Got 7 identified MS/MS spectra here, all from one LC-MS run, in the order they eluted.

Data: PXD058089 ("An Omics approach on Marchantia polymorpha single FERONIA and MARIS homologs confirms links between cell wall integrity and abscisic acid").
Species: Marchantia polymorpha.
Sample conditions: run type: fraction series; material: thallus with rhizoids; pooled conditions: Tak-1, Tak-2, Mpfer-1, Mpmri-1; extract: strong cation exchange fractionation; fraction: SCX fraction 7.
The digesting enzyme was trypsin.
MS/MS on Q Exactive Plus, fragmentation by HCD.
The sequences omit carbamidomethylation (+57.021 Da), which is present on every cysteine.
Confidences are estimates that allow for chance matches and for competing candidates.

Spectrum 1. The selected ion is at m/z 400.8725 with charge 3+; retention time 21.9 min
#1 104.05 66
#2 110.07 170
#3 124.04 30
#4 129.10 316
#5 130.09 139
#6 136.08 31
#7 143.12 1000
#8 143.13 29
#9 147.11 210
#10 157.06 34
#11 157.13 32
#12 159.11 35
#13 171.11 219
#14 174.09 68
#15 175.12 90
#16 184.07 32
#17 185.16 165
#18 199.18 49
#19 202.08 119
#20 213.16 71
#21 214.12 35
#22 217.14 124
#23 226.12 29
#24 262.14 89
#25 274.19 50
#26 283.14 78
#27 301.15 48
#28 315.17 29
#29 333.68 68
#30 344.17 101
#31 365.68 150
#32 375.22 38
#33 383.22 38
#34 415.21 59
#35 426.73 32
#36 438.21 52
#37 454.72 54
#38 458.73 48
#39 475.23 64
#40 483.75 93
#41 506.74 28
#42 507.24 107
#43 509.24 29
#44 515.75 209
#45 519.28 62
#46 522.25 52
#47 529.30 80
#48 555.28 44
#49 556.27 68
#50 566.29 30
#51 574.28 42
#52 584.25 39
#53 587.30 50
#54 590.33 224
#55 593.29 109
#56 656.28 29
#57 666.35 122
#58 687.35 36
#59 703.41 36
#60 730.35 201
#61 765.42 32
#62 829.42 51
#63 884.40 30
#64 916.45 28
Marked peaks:
y(1): 147.11
y(2): 262.14
y(3): 375.22
y(4): 522.25
y(5): 593.29
y(6): 730.35
y(6)²⁺: 365.68
y(7): 829.42
y(7)²⁺: 415.21
y(8): 916.45
y(8)²⁺: 458.73
y(9)²⁺: 515.75
b(2): 171.11
y(1)-H2O: 129.10
y(1)-NH3: 130.09
y(5)-CH4SO: 529.30
y(6)-CH4SO: 666.35
y(6)-CH4SO²⁺: 333.68
y(7)-CH4SO: 765.42
y(7)-CH4SO²⁺: 383.22
y(8)-CH4SO²⁺: 426.73
y(9)-CH4SO²⁺: 483.75
y(9)-H2O²⁺: 506.74
y(9)-NH3²⁺: 507.24
y(10)-H2O²⁺: 556.27
a(2): 143.12
int NS-CO: 174.09
int NS-H2O: 184.07
int NS: 202.08
int VN: 214.12
int VNS-H2O: 283.14
int VNS: 301.15
int NSVH: 438.21
immonium M: 104.05
immonium H: 110.07
Candidate: AVNSVHAM(+15.99)IDK
Estimated probability: 0.99
Molecular formula: C50H85N15O17S
Taxon: Marchantia polymorpha

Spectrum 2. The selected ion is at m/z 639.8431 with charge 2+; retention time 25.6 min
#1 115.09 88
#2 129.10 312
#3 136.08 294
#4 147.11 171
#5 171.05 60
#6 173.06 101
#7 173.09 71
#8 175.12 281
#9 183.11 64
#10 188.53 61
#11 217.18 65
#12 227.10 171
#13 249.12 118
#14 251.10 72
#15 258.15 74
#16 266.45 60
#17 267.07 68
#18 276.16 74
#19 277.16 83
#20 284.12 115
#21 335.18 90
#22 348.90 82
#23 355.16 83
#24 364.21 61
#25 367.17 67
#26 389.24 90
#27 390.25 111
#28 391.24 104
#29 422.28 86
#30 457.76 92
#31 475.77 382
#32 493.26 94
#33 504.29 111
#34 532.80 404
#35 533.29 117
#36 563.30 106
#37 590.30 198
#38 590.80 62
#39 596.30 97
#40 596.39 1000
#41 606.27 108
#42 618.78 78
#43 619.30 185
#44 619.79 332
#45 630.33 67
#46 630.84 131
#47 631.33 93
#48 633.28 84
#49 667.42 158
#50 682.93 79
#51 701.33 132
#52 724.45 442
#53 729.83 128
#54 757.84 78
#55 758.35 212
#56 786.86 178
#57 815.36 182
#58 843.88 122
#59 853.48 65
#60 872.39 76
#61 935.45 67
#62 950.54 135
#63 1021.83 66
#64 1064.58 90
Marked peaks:
y(1): 175.12
y(5): 596.39
y(6): 667.42
y(7): 724.45
y(8): 853.48
y(9): 950.54
y(9)²⁺: 475.77
y(10)²⁺: 504.29
y(11): 1064.58
y(11)²⁺: 532.80
y(12)²⁺: 590.30
prec-H2O²⁺: 630.84
prec-NH3²⁺: 631.33
int GPE: 284.12
int PEGA: 355.16
int PPVK: 422.28
Candidate: VDGGPEGAPPVKR
Estimated probability: 0.99
Molecular formula: C55H91N17O18

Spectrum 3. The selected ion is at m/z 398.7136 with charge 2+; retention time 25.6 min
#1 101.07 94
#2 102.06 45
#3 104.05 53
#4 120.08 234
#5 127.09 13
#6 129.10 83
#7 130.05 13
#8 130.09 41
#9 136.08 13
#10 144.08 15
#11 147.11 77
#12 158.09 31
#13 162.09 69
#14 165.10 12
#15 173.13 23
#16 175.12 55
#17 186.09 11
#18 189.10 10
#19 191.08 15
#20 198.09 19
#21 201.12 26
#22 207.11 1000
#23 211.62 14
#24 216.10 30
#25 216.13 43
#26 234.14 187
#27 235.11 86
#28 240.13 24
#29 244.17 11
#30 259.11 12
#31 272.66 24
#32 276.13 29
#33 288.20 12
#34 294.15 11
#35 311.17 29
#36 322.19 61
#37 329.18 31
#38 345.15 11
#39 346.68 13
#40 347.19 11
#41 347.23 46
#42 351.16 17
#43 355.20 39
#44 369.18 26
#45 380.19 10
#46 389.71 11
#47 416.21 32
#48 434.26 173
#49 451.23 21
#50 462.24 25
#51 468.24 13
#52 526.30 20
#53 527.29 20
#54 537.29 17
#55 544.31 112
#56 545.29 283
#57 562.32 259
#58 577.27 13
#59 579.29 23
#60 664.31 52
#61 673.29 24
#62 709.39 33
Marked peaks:
y(1): 147.11
y(2): 234.14
y(3): 347.23
y(4): 434.26
y(5): 562.32
y(6): 709.39
y(6)²⁺: 355.20
b(2): 235.11
y(1)-H2O: 129.10
y(1)-NH3: 130.09
y(2)-H2O: 216.13
y(5)-H2O: 544.31
y(5)-NH3: 545.29
y(5)-H2O²⁺: 272.66
y(6)-NH3²⁺: 346.68
b(3)-H2O: 345.15
a(2): 207.11
prec-H2O²⁺: 389.71
int SL-CO: 173.13
int QS-H2O: 198.09
int SL: 201.12
int QS: 216.10
int FQ: 276.13
int QSL-H2O: 311.17
int QSL: 329.18
int QSLS: 416.21
immonium Q: 101.07
immonium F: 120.08
Candidate: SFQSLSK
Estimated probability: 0.99
Molecular formula: C35H57N9O12

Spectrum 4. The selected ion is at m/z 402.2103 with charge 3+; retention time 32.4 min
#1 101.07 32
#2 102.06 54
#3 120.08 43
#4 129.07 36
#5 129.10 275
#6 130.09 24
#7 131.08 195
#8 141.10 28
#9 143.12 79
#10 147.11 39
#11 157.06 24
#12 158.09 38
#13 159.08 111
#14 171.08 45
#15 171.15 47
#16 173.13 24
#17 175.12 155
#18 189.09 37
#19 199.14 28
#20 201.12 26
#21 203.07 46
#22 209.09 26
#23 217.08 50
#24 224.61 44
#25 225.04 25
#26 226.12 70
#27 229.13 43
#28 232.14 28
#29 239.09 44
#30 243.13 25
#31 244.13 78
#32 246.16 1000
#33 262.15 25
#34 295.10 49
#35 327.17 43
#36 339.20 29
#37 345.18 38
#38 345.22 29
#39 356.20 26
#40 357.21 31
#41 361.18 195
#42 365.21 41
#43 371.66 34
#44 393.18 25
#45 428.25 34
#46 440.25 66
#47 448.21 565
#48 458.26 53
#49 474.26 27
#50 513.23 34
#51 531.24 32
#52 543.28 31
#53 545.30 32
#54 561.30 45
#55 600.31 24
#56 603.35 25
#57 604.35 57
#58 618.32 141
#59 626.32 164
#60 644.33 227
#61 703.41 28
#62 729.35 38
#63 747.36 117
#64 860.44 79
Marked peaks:
y(1): 175.12
y(2): 246.16
y(3): 361.18
y(4): 448.21
y(4)²⁺: 224.61
y(5): 561.30
y(6): 618.32
y(7): 747.36
y(8): 860.44
b(2): 217.08
b(3): 345.18
b(4): 458.26
b(6): 644.33
y(1)-NH3: 158.09
y(2)-NH3: 229.13
y(5)-H2O: 543.28
y(6)-H2O: 600.31
y(7)-H2O: 729.35
b(3)-H2O: 327.17
b(4)-H2O: 440.25
a(2): 189.09
int LS-CO: 173.13
int LS: 201.12
int SD: 203.07
int IE: 243.13
int DK: 244.13
int DKI: 357.21
int KIEG: 428.25
immonium E: 102.06
Candidate: TDKIEGLSDAR
Estimated probability: 0.99
Molecular formula: C49H85N15O20

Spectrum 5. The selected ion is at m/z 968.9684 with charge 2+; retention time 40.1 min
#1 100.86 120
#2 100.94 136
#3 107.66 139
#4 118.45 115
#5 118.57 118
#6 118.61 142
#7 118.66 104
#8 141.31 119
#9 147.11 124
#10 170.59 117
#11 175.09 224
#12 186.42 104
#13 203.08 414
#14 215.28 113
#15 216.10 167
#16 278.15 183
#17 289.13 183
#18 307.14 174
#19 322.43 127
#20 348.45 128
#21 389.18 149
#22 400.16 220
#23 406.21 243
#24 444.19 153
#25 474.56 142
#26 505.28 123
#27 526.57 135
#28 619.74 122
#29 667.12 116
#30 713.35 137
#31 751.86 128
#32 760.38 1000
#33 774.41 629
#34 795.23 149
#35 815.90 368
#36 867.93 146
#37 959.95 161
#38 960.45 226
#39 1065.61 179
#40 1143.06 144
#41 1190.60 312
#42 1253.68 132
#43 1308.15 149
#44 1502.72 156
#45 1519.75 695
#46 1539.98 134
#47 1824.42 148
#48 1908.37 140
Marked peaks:
y(1): 147.11
y(2): 278.15
y(3): 406.21
y(4): 505.28
y(7): 774.41
y(11): 1190.60
y(14): 1519.75
y(14)²⁺: 760.38
y(16)²⁺: 867.93
b(2): 203.08
y(3)-NH3: 389.18
y(14)-NH3: 1502.72
y(14)-NH3²⁺: 751.86
y(15)-NH3²⁺: 815.90
b(4)-H2O: 400.16
a(2): 175.09
prec-NH3²⁺: 960.45
int SQ: 216.10
int PTMN: 444.19
Candidate: MASQPTMNSSKPATVQMK
Estimated probability: 0.90
Molecular formula: C79H137N23O27S3
Taxon: Marchantia polymorpha

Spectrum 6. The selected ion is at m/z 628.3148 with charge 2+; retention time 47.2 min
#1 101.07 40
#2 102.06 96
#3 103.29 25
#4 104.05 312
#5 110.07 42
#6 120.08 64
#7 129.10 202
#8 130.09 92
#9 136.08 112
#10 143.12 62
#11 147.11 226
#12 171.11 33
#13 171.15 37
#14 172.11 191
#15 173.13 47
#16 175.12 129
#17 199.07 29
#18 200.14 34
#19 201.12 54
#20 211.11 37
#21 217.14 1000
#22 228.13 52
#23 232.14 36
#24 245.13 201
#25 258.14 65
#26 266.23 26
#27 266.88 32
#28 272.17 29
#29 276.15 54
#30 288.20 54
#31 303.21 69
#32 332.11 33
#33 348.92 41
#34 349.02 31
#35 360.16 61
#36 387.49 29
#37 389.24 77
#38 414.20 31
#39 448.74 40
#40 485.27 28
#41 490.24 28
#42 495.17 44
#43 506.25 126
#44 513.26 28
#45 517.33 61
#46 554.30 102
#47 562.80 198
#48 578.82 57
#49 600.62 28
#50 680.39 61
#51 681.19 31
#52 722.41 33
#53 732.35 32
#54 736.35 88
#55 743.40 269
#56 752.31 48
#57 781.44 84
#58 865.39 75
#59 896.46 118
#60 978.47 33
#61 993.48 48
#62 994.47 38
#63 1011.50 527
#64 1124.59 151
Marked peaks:
y(1): 147.11
y(2): 276.15
y(3): 389.24
y(4): 517.33
y(5): 680.39
y(6): 781.44
y(7): 896.46
y(7)²⁺: 448.74
y(8): 1011.50
y(8)²⁺: 506.25
y(9): 1124.59
y(9)²⁺: 562.80
b(2): 245.13
b(3): 360.16
y(1)-H2O: 129.10
y(1)-NH3: 130.09
y(2)-H2O: 258.14
y(8)-H2O: 993.48
y(8)-NH3: 994.47
a(2): 217.14
int DDTY: 495.17
immonium E: 102.06
immonium M: 104.05
immonium Y: 136.08
Candidate: MLDDTYKLEK
Estimated probability: 0.99
Molecular formula: C55H90N12O19S
Taxon: Marchantia polymorpha

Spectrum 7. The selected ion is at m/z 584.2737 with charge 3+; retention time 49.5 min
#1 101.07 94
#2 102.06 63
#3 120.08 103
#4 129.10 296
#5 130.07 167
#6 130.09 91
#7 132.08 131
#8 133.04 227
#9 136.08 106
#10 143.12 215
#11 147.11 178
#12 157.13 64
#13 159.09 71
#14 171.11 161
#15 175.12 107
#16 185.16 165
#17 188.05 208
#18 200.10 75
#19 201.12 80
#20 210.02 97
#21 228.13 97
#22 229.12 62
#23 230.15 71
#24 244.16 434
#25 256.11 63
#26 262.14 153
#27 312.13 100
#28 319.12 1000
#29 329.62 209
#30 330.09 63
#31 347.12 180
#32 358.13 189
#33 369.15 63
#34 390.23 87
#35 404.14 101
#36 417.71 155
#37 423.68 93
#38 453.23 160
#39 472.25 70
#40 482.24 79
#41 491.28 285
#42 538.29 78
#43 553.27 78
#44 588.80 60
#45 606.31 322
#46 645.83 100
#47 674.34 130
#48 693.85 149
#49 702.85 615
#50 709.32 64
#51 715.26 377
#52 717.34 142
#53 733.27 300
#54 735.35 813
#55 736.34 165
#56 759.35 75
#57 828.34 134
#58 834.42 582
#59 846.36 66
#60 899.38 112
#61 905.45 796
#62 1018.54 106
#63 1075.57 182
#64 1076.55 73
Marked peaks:
y(1): 147.11
y(2): 262.14
y(3): 390.23
y(4): 491.28
y(5): 606.31
y(6): 735.35
y(7): 834.42
y(7)²⁺: 417.71
y(8): 905.45
y(8)²⁺: 453.23
y(9): 1018.54
y(10): 1075.57
y(10)²⁺: 538.29
y(11)²⁺: 588.80
y(13)²⁺: 645.83
y(14)²⁺: 674.34
y(15)²⁺: 702.85
b(2): 347.12
b(3): 404.14
b(8): 733.27
b(9): 846.36
y(1)-H2O: 129.10
y(1)-NH3: 130.09
y(6)-H2O: 717.34
y(15)-H2O²⁺: 693.85
b(8)-H2O: 715.26
b(9)-H2O: 828.34
b(10)-H2O: 899.38
a(1): 133.04
a(2): 319.12
int GL-CO: 143.12
int GL: 171.11
int VE-CO: 201.12
int VE: 229.12
int TK: 230.15
immonium E: 102.06
immonium W: 159.09
Candidate: CWGGGGTGLAVEDTKDK
Estimated probability: 0.99
Molecular formula: C73H115N21O27S
Taxon: Marchantia polymorpha